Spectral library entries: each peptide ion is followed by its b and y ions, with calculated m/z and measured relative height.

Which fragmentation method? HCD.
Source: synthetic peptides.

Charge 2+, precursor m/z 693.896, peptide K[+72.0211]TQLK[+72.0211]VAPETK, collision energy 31
147.113 [12] y1
248.160 [43] y2
302.171 [38] b2
377.203 [3] y3
422.742 [1] y7++
430.230 [26] b3
474.256 [100] y4
479.284 [3] y8++
543.314 [28] b4
545.293 [51] y5
593.838 [5] y10++
644.361 [39] y6
743.430 [8] b5
842.498 [4] b6
844.477 [42] y7
913.535 [8] b7
957.562 [26] y8
1085.620 [27] y9
1139.631 [2] b9
1186.668 [14] y10

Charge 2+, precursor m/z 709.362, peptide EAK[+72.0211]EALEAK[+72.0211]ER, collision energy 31
175.119 [69] y1
201.087 [8] b2
304.162 [18] y2
401.203 [100] b3
422.208 [2] b7++
444.743 [2] y7++
504.278 [23] y3
509.264 [60] y8++
530.246 [18] b4
575.315 [52] y4
609.322 [58] y9++
622.306 [1] b10++
704.357 [88] y5
714.367 [5] b6
817.441 [51] y6
888.479 [79] y7
1017.521 [66] y8

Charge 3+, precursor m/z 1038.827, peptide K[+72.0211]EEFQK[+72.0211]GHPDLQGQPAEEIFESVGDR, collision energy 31
175.119 [59] y1
290.146 [4] y2
330.166 [52] b2
347.167 [13] y3
446.236 [14] y4
459.209 [33] b3
533.268 [28] y5
564.770 [5] b8++
606.277 [34] b4
626.296 [1] y11++
662.310 [20] y6
670.810 [2] b10++
674.823 [98] y12++
727.352 [10] b11++
734.336 [14] b5
791.381 [17] b12++
809.379 [58] y7
819.892 [13] b13++
831.392 [5] y15++
883.921 [21] b14++
887.934 [2] y16++
922.463 [50] y8
934.452 [9] b6
945.447 [5] y17++
967.966 [2] b16++
1032.487 [5] b17++
1051.505 [37] y9
1062.503 [13] y19++
1091.014 [13] y20++
1097.008 [2] b18++
1128.532 [29] b8
1180.548 [28] y10
1191.072 [1] y21++
1225.585 [35] b9
1227.085 [5] b20++
1251.585 [20] y11
1255.101 [3] y22++
1328.635 [12] y23++
1340.612 [3] b10
1348.638 [100] y12
1384.656 [29] b23++
1393.157 [10] y24++
1453.696 [2] b11
1457.678 [2] y25++
1476.697 [6] y13
1533.718 [12] y14
1581.754 [18] b12
1766.834 [24] b14
1986.940 [1] y18